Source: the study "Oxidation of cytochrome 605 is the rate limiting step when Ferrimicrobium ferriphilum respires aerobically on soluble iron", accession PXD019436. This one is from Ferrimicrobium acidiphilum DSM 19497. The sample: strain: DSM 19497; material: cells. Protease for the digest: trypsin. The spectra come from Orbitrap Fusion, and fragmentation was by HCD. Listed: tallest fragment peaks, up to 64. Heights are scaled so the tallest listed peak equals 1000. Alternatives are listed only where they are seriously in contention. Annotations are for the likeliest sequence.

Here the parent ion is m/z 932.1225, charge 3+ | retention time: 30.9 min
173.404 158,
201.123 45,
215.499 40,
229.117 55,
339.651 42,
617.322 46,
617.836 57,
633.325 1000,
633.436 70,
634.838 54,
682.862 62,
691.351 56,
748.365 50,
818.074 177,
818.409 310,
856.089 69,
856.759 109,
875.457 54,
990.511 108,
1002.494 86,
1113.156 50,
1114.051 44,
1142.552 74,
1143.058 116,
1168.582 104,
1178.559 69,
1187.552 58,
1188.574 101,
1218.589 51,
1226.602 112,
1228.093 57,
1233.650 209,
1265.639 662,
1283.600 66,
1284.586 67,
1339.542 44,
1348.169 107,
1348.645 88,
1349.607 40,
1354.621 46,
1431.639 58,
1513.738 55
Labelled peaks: {"691.351": "y6", "1168.582": "y11", "1265.639": "y12", "633.325": "y12 2+", "682.862": "y13 2+", "1114.051": "y21 2+", "1142.552": "y22 2+", "1226.602": "y24 2+", "818.074": "y24 3+", "856.089": "y25 3+", "1348.169": "y26 2+", "229.117": "b2", "1283.600": "b13", "201.123": "a2", "818.409": "y24 3+ M+1", "1143.058": "y22 2+ M+1"}
Leading candidate: VENPAGTNGQSEVFVPPSGHVAGVW[+31.9898]AR, probability 35% / none of these, probability 65%
Neutral mass: 2793.346 Da